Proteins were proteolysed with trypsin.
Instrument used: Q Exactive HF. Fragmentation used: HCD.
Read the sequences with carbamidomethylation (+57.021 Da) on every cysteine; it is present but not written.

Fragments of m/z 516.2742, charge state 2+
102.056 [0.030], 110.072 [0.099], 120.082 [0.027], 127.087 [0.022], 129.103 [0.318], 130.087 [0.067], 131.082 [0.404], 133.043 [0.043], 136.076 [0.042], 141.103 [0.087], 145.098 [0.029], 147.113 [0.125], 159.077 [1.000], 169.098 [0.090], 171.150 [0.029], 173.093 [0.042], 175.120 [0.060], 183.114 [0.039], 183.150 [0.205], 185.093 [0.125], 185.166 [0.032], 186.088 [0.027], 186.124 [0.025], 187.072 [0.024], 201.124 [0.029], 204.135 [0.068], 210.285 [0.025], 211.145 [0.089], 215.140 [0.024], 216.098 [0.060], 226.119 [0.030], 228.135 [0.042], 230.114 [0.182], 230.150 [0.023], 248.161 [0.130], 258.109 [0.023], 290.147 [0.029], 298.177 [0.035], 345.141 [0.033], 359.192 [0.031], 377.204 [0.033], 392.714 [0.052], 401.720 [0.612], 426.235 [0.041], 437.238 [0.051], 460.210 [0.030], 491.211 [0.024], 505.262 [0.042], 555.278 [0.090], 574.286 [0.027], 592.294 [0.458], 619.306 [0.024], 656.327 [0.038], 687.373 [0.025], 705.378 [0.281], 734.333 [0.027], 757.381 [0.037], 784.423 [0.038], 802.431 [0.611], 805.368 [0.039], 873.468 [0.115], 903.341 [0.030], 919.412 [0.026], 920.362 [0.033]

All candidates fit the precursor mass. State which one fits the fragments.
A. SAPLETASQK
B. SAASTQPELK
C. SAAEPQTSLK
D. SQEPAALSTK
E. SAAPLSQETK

E. Matched b and y fragment ions: 5 for A, 7 for B, 7 for C, 4 for D and 12 for E.

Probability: 99%
Peak identities: y1+ (147.113) | y2+ (248.161) | y3+ (377.204) | y4+ (505.262) | y5+ (592.294) | y6+ (705.378) | y7+ (802.431) | y7++ (401.720) | y8+ (873.468) | y8++ (437.238) | b2+ (159.077) | b3+ (230.114) | y1-H2O+ (129.103) | y1-NH3+ (130.087) | y2-H2O+ (230.150) | y3-H2O+ (359.192) | y5-H2O+ (574.286) | y6-H2O+ (687.373) | y7-H2O+ (784.423) | y7-H2O++ (392.714) | a2+ (131.082) | internal AP-CO (141.103) | internal AP (169.098) | internal LS-H2O (183.114) | internal PL-CO (183.150) | internal LS (201.124) | internal PL (211.145) | internal SQ (216.098) | internal QE (258.109) | internal PLS (298.177) | internal SQE (345.141) | internal PLSQ (426.235) | internal PLSQE (555.278) | internal PLSQET (656.327) | imm. E (102.056)